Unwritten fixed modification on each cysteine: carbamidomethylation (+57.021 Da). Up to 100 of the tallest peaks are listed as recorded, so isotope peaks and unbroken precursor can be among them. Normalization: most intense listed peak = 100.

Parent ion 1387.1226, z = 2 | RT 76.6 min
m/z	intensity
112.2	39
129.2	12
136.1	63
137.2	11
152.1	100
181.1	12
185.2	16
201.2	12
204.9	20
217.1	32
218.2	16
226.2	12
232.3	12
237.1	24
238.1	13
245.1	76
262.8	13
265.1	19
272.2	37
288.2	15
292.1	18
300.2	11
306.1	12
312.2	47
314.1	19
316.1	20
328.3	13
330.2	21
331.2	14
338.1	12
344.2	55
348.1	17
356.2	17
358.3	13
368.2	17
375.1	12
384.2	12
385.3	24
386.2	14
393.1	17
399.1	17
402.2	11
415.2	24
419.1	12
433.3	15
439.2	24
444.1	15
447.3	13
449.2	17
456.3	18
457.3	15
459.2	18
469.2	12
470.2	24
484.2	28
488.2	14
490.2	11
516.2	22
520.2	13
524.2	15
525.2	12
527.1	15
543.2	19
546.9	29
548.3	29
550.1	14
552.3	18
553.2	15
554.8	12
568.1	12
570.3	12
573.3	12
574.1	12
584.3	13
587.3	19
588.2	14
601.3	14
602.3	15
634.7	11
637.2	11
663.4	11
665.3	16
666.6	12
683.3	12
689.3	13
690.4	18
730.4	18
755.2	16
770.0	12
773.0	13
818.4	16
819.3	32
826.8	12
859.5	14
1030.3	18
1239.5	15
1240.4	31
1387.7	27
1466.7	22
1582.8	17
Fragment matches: y2 at 272.2, y3 at 385.3, y7 at 859.5, y10 at 1239.5, y13 at 1466.7, b2 at 204.9, b4 at 449.2, b5 at 548.3, b8 at 819.3, y3-NH3 at 368.2, y5-NH3 at 584.3, a5 at 520.2, b6-H2O or y5 at 601.3, y6 or b7-H2O at 730.4, imm. Y at 136.1
Match: GM[+15.9949]PFVAEAM[+15.9949]EVLGGIGYCEESELPR
Confidence: 90%
Chemical formula: C119H185N29O41S3
Theoretical neutral mass: 2772.2445 Da
Precursor error: -5.0 ppm
Matched intensity: 18%
Cleavages seen: 9 of 24
Source protein: Putative acyl-CoA dehydrogenase AidB (aidB, P33224)
Location: 389-413
Species: Escherichia coli
Neutral mass: 2772.231 Da
Order not fixed by the main ion series: G1-M2, P3-F4, A6-A8, M9-L12, G13-I15, G16-C18, E19-E22, P24-R25

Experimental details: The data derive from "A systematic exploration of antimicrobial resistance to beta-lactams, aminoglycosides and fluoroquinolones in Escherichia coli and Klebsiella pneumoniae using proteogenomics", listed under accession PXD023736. Material from Escherichia coli was analysed. Digest: trypsin. Precursors were fragmented using HCD; instrument: Orbitrap Fusion Lumos. Fragments were measured at unit resolution, so match them within 0.5 m/z.